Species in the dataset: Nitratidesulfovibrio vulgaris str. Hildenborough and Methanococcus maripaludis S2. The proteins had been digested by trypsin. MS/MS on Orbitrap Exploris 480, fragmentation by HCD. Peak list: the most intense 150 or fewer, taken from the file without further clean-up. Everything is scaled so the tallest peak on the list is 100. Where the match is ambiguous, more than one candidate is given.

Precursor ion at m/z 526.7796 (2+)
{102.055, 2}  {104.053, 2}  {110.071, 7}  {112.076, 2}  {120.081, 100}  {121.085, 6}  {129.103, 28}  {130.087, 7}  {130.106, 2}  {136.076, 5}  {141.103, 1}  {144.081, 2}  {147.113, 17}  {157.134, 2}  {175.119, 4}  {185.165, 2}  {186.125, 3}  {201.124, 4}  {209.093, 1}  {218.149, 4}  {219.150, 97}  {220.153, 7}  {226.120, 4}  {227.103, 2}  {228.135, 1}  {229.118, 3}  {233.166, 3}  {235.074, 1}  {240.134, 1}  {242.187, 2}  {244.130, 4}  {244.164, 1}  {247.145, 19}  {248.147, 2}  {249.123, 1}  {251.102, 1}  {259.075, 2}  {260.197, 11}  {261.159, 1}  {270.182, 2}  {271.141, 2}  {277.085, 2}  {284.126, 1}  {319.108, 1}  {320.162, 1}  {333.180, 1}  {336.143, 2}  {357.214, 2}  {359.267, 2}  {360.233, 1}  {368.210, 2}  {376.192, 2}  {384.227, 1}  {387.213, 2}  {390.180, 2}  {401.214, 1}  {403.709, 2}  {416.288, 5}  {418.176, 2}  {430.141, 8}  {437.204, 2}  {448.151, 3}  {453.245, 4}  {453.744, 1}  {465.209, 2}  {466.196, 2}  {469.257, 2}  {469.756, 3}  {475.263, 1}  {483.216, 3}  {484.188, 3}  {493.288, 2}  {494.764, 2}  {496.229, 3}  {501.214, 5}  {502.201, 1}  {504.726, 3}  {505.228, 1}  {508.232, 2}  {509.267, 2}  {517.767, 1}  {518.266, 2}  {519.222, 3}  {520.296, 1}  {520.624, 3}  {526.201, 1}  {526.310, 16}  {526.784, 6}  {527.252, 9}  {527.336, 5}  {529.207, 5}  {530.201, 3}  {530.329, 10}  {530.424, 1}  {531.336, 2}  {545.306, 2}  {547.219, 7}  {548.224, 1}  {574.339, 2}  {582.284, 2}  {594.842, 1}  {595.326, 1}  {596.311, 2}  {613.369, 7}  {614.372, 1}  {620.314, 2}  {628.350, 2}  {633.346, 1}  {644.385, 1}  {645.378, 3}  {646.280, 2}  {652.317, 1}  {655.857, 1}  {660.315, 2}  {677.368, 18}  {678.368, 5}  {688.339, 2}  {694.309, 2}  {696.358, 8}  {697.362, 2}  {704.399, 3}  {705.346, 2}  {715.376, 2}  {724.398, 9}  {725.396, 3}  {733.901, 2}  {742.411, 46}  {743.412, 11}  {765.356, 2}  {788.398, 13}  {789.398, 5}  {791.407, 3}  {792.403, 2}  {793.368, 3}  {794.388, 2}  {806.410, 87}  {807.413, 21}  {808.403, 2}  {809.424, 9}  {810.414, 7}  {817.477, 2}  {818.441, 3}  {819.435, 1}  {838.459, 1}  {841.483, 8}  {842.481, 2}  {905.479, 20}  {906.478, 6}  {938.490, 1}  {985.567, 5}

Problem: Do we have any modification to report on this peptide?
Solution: Modified: yes (oxidation on M4).

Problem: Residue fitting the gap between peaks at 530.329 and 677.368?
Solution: A gap of 147.039 fits methionine (M) with oxidation, residue mass 147.035.

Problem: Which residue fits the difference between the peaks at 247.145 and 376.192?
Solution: The distance between the peaks is 129.047, which fits the residue mass of glutamate (E), 129.043.

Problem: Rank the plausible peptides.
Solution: FVEM(ox)NGVIK (99%)

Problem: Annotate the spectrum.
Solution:
m/z 102.06: immonium E
m/z 104.05: immonium M
m/z 120.08: immonium F
m/z 121.09: immonium F iso1
m/z 129.10: y1-H2O
m/z 130.09: y1-NH3
m/z 130.11: y1-H2O iso1
m/z 147.11: y1
m/z 201.12: internal VE-CO
m/z 219.15: a2
m/z 220.15: a2 iso1
m/z 229.12: internal VE
m/z 242.19: y2-H2O
m/z 247.15: b2
m/z 248.15: b2 iso1
m/z 259.08: internal EM(ox)-H2O
m/z 260.20: y2
m/z 270.18: internal GVI
m/z 271.14: internal NGV
m/z 277.09: internal EM(ox)
m/z 319.11: internal M(ox)NG
m/z 359.27: y3
m/z 376.19: b3
m/z 384.23: internal NGVI
m/z 403.71: y7 2+
m/z 416.29: y4
m/z 418.18: internal M(ox)NGV
m/z 448.15: internal EM(ox)NG
m/z 453.25: y8 2+
m/z 453.74: y8 2+ iso1
m/z 517.77: p-H2O 2+
m/z 518.27: p-NH3 2+
m/z 530.33: y5
m/z 531.34: y5 iso1
m/z 613.37: y6-CH4SO
m/z 614.37: y6-CH4SO iso1
m/z 677.37: y6
m/z 678.37: y6 iso1
m/z 742.41: y7-CH4SO
m/z 743.41: y7-CH4SO iso1
m/z 788.40: y7-H2O
m/z 789.40: y7-H2O iso1
m/z 806.41: y7
m/z 807.41: y7 iso1
m/z 841.48: y8-CH4SO
m/z 842.48: y8-CH4SO iso1
m/z 905.48: y8
m/z 906.48: y8 iso1

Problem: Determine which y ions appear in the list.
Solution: y1, y2, y3, y4, y5, y6, y7 and y8.